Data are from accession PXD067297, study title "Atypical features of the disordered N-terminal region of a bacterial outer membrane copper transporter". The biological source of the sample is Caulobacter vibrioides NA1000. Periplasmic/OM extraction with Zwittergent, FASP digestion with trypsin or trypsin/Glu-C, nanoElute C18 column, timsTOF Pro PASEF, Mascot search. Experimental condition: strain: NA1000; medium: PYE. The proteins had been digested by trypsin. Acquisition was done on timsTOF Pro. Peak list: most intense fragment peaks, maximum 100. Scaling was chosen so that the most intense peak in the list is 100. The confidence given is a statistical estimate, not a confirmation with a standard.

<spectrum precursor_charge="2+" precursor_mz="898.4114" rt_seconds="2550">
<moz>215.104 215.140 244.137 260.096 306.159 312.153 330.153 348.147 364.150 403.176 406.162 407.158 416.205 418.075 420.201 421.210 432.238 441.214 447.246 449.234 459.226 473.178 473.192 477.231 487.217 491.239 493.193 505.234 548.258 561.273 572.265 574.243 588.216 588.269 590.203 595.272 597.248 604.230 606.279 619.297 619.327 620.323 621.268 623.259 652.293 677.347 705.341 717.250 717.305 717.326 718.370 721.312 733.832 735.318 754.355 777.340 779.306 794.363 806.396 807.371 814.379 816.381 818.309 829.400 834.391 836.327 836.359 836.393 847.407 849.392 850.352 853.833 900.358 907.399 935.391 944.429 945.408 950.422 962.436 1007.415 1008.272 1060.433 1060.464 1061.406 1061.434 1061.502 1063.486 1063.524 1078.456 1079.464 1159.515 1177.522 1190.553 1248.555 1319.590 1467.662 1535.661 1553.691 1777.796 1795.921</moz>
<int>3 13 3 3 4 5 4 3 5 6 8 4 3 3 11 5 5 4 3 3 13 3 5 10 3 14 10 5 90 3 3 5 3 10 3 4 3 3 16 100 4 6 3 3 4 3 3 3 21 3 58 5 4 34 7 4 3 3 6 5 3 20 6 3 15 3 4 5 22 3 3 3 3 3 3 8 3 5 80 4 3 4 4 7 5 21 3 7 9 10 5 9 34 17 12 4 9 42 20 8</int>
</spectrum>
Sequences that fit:
1. ELSFEEVDEVAGANMR (99%)
Mods: none
Monoisotopic mass: 1794.8094 Da
Error: -0.7 ppm
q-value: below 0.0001
Protein: Killing protein CdzC (cdzC, A0A0H3IXM9)
Precursor neutral mass: 1794.808 Da
Peaks accounted for: 215.10 [internal-VD]; 215.14 [a2]; 306.16 [y2]; 312.15 [b3-H2O]; 364.15 [internal-SFE]; 403.18 [y3-NH3]; 406.16 [internal-FEE]; 420.20 [y3]; 459.23 [b4-H2O]; 477.23 [b4]; 491.24 [y4]; 493.19 [internal-SFEE]; 548.26 [y5]; 588.27 [b5-H2O]; 606.28 [b5]; 619.30 [y6]; 717.31 [b6-H2O]; 718.37 [y7]; 733.83 [y13++]; 735.32 [b6]; 777.34 [y14++]; 806.40 [a7]; 816.38 [b7-H2O]; 829.40 [y8-H2O]; 834.39 [b7]; 847.41 [y8]; 944.43 [y9-H2O]; 945.41 [y9-NH3]; 962.44 [y9]; 1060.43 [b9-H2O]; 1061.50 [y10]; 1078.46 [b9]; 1079.46 [b9 13C]; 1159.52 [b10-H2O]; 1177.52 [b10]; 1190.55 [y11]; 1248.56 [b11]; 1319.59 [y12]; 1535.66 [y14-H2O]; 1553.69 [y14]